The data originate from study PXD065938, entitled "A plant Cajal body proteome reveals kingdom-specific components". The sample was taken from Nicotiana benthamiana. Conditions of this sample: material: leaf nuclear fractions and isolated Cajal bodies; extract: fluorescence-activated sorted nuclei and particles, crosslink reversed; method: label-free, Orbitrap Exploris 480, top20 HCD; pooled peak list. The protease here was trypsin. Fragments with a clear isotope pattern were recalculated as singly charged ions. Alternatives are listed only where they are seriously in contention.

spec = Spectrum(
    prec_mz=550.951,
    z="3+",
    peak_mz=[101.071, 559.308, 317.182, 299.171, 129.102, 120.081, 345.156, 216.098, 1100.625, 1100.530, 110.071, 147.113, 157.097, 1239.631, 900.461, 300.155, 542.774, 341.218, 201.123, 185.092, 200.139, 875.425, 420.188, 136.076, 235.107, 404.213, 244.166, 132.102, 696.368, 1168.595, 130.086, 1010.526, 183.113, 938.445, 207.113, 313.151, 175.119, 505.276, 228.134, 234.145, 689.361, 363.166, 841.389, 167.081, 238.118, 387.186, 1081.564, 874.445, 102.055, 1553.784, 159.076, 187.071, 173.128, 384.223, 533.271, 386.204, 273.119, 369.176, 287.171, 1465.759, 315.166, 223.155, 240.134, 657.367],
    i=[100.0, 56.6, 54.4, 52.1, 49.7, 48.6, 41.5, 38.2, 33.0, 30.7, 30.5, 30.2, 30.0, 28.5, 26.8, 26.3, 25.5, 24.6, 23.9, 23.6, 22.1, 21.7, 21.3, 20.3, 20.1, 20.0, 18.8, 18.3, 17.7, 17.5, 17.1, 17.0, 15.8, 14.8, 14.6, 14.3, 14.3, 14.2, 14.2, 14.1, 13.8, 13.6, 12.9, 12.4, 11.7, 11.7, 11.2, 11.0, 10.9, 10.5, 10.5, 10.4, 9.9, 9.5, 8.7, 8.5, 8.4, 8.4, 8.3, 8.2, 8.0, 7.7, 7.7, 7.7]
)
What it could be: {"PSAGVASASNLHPEVSK": "secure, 99%"}
Modifications: none
Molecular formula: C70H115N21O25
Theoretical neutral mass: 1649.8373 Da
Intensity explained: 40%
Cleavages seen: 11 of 16
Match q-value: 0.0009
Order not shown by the fragments: A3-G4, S9-L11, P13-V15
Interpreted peaks:
mz,ion
147.11,y(1)
234.15,y(2)
559.31,y(5)
696.37,y(6)
1010.53,y(9)
1081.56,y(10)
1168.60,y(11)
1239.63,y(12)
1553.78,y(16)
185.09,b(2)
313.15,b(4)
129.10,y(1)-H2O
130.09,y(1)-NH3
689.36,y(14)-H2O^2
167.08,b(2)-H2O
238.12,b(3)-H2O
157.10,a(2)
228.13,a(3)
216.10,int. SAG
273.12,int. ASN
299.17,int. AGVA
315.17,int. SNL
386.20,int. ASNL
102.06,imm. E
110.07,imm. H